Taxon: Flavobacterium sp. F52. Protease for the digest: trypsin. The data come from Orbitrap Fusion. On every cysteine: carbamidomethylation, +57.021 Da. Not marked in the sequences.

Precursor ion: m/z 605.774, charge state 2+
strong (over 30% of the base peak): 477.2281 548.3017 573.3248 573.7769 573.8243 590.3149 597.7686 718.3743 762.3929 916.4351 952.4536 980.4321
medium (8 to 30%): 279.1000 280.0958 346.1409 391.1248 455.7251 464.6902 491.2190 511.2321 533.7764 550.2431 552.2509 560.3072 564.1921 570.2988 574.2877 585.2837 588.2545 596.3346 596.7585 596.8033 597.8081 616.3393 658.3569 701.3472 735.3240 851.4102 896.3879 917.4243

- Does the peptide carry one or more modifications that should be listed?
  Yes: oxidation on M4.

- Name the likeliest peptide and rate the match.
  MVDM(ox)QLSNEK
Certainty: high

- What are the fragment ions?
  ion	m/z
b3	346.1409
internal DM(ox)Q	391.1248
y4	477.2281
parent-CH4SO++	573.7769
y5	590.3149
y6-NH3	701.3472
y6	718.3743
y8-CH4SO	916.4351
y8	980.4321

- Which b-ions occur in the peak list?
  b3.

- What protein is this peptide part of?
  N-acetylmuramic acid 6-phosphate etherase (murQ, A0A444W5B4, Flavobacterium anhuiense), residues 223 to 232 (other genes whose proteins hold it: 1).

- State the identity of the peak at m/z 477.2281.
  Assignment for m/z 477.2281: y4, i.e. the last 4 residues (SNEK), charge 1+.